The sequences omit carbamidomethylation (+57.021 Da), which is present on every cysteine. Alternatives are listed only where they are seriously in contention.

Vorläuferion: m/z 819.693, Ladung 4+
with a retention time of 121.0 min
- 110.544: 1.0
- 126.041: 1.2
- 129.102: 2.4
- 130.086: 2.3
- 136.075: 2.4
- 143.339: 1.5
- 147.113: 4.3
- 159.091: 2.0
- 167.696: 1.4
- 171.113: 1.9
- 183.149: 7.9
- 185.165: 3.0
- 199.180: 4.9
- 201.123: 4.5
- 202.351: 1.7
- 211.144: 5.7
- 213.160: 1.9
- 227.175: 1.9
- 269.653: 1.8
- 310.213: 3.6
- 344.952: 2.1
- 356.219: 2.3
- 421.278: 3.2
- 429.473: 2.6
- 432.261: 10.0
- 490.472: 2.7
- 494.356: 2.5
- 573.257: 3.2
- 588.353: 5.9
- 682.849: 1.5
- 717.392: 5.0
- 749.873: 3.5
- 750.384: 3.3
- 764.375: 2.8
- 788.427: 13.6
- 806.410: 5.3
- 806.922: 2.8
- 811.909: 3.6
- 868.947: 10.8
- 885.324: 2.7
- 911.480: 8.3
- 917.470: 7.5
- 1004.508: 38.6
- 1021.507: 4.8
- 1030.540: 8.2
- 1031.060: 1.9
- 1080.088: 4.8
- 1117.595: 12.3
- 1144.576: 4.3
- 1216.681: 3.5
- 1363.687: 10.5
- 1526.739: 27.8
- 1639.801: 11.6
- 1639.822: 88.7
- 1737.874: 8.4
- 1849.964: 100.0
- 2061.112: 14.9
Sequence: IIELTNHYGAHNYLPLPIVISEAEGVWVK
Assignment confidence: 99%
Other contenders: none
PTMs: none; Molecular formula: C154H235N37O42; Measured neutral mass: 3274.743 Da; Residues whose order the peaks leave open: L4-N12, P17-I18, G25-V26, W27-V28
Peak labels: 147.11 [y1+], 432.26 [y3+], 588.35 [y5+], 717.39 [y6+], 788.43 [y7+], 917.47 [y8+], 1004.51 [y9+], 1117.60 [y10+], 1216.68 [y11+], 227.18 [b2+], 356.22 [b3+], 1363.69 [b12+], 1526.74 [b13+], 1639.82 [b14+], 868.95 [b15++], 1849.96 [b16+], 1030.54 [b18++], 1080.09 [b19++], 129.10 [y1-H2O+], 130.09 [y1-NH3+], 811.91 [b14-NH3++], 199.18 [a2+], 183.15 [internal LP-CO], 185.17 [internal IV-CO], 201.12 [internal IS], 211.14 [internal LP], 213.16 [internal IV], 310.21 [internal PIV], 136.08 [imm. Y], 159.09 [imm. W]

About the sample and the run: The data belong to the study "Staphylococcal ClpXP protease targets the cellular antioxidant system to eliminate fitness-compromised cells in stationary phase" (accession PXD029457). Source organism: Staphylococcus aureus. The study asks how Staphylococcus aureus maintains population fitness in stationary phase after growth with excess glucose, proposing that acetate-induced protein damage triggers ClpXP-dependent cell death by degrading antioxidant capacity. Proteomes of a clpP mutant and wild type were compared in stationary phase, with three biological replicates per group. Cleaved with trypsin. Note that the instrument was Orbitrap Fusion Lumos.